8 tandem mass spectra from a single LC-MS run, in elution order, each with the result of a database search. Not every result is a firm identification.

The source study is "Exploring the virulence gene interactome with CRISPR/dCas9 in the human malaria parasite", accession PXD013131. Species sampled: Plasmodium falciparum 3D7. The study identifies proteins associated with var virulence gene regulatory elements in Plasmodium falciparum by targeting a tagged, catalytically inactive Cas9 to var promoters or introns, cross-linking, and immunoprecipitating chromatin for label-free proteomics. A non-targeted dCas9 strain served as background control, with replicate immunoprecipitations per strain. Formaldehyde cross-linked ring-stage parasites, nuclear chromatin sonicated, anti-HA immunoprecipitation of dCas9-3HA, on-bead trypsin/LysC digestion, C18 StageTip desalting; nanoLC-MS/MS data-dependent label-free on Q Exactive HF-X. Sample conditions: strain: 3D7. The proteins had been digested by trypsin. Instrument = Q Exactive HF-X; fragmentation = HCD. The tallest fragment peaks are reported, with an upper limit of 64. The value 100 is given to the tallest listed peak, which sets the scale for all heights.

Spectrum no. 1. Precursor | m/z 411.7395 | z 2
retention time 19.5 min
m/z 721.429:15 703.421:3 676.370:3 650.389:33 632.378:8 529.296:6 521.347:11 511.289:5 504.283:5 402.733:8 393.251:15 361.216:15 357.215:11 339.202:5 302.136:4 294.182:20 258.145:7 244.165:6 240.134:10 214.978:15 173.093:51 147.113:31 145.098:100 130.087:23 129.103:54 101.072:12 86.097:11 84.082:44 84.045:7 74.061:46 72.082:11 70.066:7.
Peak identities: y1 (147.113), y2 (294.182), y3 (393.251), y4 (521.347), y5 (650.389), y6 (721.429), y6^2+ (361.216), b2 (173.093), b3 (302.136), b5 (529.296), b6 (676.370), y1-H2O (129.103), y1-NH3 (130.087), y5-H2O (632.378), y6-H2O (703.421), b5-H2O (511.289), a1 (74.061), a2 (145.098), p-H2O^2+ (402.733), int EK-H2O (240.134), int EK (258.145), int EKV-H2O (339.202), int EKV (357.215), int EKVF (504.283), Imm-V (72.082), Imm-E-H2O (84.045), Imm-K-NH3 (84.082)
Peptide call: TAEKVFK
How sure: high
Explained intensity: 92%
Cleavages seen: 6 of 6
Residues the ladder does not order: none

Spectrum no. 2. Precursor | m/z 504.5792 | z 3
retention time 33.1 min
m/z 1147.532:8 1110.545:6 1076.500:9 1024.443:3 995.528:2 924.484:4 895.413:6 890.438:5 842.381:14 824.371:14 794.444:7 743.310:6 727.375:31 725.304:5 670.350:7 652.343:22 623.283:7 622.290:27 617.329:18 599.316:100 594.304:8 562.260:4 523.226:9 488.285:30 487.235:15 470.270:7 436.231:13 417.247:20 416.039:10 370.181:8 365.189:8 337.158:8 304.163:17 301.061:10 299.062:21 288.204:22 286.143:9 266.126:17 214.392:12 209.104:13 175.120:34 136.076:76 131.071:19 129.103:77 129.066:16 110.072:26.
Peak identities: y1 (175.120), y2 (304.163), y3 (417.247), y4 (488.285), y5 (599.316), y6 (670.350), y7 (727.375), y8 (890.438), b7 (622.290), b9 (842.381), b11 (1024.443), y4-H2O (470.270), y6-H2O (652.343), b9-H2O (824.371), b10-H2O (895.413), a2 (129.103), a7 (594.304), int GA (129.066), int HA (209.104), int GHA (266.126), Imm-H (110.072), Imm-Y (136.076)
Peptide call: VGGHAAEYGAE(-h2o)ALER
How sure: medium

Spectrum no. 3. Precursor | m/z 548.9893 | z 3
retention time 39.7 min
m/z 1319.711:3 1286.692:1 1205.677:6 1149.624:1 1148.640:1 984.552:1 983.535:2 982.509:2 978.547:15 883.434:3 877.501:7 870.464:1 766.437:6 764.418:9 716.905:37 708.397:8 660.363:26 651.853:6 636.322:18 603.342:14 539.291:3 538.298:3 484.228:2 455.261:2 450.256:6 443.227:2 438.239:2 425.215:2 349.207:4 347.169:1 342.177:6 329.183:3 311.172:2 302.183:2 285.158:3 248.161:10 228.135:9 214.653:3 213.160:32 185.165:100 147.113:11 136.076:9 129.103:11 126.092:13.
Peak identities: y1 (147.113), y2 (248.161), y3 (349.207), y4 (450.256), y6 (636.322), y7 (764.418), y8 (877.501), y9 (978.547), y11 (1205.677), y11^2+ (603.342), y12 (1319.711), y12^2+ (660.363), y13^2+ (716.905), y14^2+ (766.437), b2 (213.160), y1-H2O (129.103), y12-NH3^2+ (651.853), y13-NH3^2+ (708.397), a2 (185.165), int IN (228.135), int ING (285.158), int GK(ac)T-H2O (311.172), int GK(ac)T (329.183), int NGK(ac) (342.177), int NGK(ac)T (443.227), int INGK(ac) (455.261), Imm-K(ac)-NH3 (126.092)
Peptide call: LVINGK(ac)TLKGETTTK
How sure: fairly high
Explained intensity: 90%
Cleavages seen: 12 of 14
Residues the ladder does not order: G5-K6, G10-E11

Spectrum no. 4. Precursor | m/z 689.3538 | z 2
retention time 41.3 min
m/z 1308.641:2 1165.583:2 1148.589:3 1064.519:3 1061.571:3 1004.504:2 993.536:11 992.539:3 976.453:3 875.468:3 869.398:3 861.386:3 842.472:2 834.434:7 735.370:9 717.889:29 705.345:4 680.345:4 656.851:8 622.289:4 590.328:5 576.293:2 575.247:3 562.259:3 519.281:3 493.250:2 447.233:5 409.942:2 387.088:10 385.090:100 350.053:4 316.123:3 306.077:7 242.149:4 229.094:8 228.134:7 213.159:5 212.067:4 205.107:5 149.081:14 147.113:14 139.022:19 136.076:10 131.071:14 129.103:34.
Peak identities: y1 (147.113), y4 (493.250), y5 (622.289), y6 (735.370), y7 (834.434), y9 (1061.571), y10 (1148.589), b2 (229.094), b3 (316.123), y1-H2O (129.103), b2-NH3 (212.067)
Peptide call: NNSNIVIENTMK with an M+1 precursor
How sure: fairly high
Explained intensity: 23%
Cleavages seen: 7 of 11
Residues the ladder does not order: N4-I5, N9-M11

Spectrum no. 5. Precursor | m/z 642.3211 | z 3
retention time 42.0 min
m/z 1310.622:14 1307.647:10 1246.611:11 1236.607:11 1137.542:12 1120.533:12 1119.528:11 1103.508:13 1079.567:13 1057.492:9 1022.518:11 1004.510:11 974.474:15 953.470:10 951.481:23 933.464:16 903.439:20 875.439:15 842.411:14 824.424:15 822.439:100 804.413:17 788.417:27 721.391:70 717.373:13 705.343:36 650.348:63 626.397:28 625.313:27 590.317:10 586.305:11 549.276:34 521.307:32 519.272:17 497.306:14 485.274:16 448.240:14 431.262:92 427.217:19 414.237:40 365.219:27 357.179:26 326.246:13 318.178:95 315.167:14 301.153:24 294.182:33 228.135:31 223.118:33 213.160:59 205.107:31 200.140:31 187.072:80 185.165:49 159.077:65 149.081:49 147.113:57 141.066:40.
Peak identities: y1 (147.113), y2 (294.182), y3 (365.219), y4 (521.307), y5 (650.348), y6 (721.391), y7 (822.439), y8 (951.481), y9 (1022.518), y10 (1137.542), y11 (1236.607), y12 (1307.647), b2 (187.072), b8 (788.417), b9 (903.439), b10 (974.474), y8-H2O (933.464), y9-H2O (1004.510), y10-H2O (1119.528), a2 (159.077), int KA (200.140), int K(fo)A (228.135), int AEK(fo) (357.179), int KAVD (414.237), y10-H2O 13C (1120.533)
Peptide call: GETTTKAVDAETAEK(fo)AFK
How sure: fairly high
Explained intensity: 49%
Cleavages seen: 13 of 17
Residues the ladder does not order: G1-E2, T3-K6

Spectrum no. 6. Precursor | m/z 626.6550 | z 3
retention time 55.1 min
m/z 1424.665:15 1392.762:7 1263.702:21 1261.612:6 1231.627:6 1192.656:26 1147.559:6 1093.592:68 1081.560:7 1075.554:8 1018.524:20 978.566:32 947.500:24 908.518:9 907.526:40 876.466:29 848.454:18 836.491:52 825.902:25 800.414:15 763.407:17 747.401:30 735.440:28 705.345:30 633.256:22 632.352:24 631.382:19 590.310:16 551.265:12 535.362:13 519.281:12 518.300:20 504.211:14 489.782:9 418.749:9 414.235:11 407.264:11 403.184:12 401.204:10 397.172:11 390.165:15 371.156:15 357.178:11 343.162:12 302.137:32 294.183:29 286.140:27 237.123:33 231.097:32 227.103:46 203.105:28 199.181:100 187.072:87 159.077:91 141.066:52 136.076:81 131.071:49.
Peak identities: y4 (518.300), y5 (631.382), y7 (876.466), y8 (947.500), y9 (1018.524), y10 (1147.559), y11 (1261.612), y12 (1424.665), y14^2+ (825.902), a2 (199.181), int LNE (357.178), int PEY (390.165), int PEYN (504.211), int PEYNE (633.256), Imm-Y (136.076)
Peptide call: LIPEYNEAANMLNEKK with an M+1 precursor
How sure: high
Explained intensity: 27%
Cleavages seen: 9 of 15
Residues the ladder does not order: P3-E4, N10-M11, N13-K16

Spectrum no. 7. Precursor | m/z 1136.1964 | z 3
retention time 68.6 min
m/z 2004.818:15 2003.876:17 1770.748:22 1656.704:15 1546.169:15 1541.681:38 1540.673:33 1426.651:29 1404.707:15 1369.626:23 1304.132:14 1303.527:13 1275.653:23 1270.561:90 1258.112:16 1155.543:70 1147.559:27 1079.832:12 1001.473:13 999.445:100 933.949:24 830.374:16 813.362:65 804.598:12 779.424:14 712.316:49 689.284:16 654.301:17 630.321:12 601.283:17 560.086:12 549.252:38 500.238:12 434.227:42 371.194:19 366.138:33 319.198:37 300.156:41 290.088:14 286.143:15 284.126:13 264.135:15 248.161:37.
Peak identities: nothing assigned
Peptide call: no confident match

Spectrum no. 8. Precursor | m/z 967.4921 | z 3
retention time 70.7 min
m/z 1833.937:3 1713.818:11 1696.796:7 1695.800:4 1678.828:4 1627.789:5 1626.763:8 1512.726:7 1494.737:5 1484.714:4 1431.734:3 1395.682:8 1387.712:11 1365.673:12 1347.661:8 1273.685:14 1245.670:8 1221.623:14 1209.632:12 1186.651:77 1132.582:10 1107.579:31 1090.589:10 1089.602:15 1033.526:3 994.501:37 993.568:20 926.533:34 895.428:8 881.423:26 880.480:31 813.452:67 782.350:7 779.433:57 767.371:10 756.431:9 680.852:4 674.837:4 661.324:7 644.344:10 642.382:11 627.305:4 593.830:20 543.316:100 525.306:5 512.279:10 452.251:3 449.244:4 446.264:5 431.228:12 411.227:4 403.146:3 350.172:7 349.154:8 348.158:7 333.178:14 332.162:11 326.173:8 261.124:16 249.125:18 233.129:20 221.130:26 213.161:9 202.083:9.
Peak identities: y3 (333.178), y4 (446.264), y5 (543.316), y6 (642.382), y7 (756.431), y8 (813.452), y9 (926.533), y10 (1089.602), y11 (1186.651), y11^2+ (593.830), y12 (1273.685), y13 (1387.712), y16 (1678.828), b2 (213.161), b7 (767.371), b8 (881.423), b9 (994.501), b10 (1107.579), b11 (1221.623), b13 (1365.673), b14 (1512.726), b15 (1626.763), b16 (1713.818), y5-H2O (525.306), b13-H2O (1347.661), b13-NH3^2+ (674.837), b14-H2O (1494.737), b16-H2O (1695.800), b16-NH3 (1696.796), int NS (202.083), int PY-CO (233.129), int PY (261.124), int SPY (348.158), int SFN (349.154), int PYIG (431.228), int PYIGNV (644.344)
Peptide call: IVNSDTHNIINGSFNSPYIGNVPLGEK with an M+1 precursor
How sure: high
Explained intensity: 69%
Cleavages seen: 18 of 26
Residues the ladder does not order: I1-V2, N3-H7, G12-S13, G25-K27